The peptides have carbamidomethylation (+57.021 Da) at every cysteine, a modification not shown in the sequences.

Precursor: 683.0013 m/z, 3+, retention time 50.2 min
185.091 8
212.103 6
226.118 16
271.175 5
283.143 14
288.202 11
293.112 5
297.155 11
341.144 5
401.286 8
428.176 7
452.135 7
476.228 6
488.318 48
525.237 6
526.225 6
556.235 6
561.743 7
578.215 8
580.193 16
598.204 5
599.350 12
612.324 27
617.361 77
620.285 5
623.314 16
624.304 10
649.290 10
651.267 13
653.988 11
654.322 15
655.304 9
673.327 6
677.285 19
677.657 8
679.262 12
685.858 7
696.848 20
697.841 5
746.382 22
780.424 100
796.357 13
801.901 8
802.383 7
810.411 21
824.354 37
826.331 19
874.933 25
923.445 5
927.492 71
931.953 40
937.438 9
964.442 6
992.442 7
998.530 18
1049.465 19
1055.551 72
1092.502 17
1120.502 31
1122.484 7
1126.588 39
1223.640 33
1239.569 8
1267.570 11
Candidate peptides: not identified
Observed mass: 2045.982 Da

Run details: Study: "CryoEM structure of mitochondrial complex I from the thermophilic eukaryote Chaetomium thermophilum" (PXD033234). Sample species: Thermochaetoides thermophila. Experimental condition: material: purified mitochondrial complex I. Proteins were proteolysed with trypsin. Fragmentation was carried out by HCD, with Orbitrap Fusion Lumos as the instrument.